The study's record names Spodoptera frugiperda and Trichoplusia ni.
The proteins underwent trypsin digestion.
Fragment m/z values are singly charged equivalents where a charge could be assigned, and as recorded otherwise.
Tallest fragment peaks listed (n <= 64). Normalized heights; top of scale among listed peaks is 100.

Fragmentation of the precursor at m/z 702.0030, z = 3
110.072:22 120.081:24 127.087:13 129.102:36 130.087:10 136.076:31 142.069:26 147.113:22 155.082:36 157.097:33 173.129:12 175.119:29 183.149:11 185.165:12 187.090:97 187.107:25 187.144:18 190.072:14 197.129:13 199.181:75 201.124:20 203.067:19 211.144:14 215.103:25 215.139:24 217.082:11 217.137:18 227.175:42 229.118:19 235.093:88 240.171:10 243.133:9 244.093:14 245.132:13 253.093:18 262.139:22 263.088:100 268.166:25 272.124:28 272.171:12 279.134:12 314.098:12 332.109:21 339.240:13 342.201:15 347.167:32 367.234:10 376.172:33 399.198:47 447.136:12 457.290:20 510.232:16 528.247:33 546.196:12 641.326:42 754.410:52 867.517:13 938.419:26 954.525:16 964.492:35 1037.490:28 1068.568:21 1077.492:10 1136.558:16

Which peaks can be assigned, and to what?
263.088 [b2+], 235.093 [a2+], 754.410 [y6+], 399.198 [y3+], 641.326 [y5+], 129.102 [y1-H2O+], 376.172 [b3+], 528.247 [y4+], 110.072 [imm H], 147.113 [y1+], 262.139 [y2+], 1068.568 [y9+], 954.525 [y8+], 510.232 [y4-H2O+], 342.201 [internal-LID], 130.087 [y1-NH3+]

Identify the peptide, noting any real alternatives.
MMLIDSDTENSIIIEHDK 99%

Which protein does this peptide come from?
SFRICE_004902 (SFRICE_004902, A0A2H1V518, Spodoptera frugiperda), residues 147 to 164; the same sequence is also encoded elsewhere (other genes: 1).

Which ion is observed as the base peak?
The m/z 263.088 peak is b2+, meaning the first 2 residues (MM), charge 1+.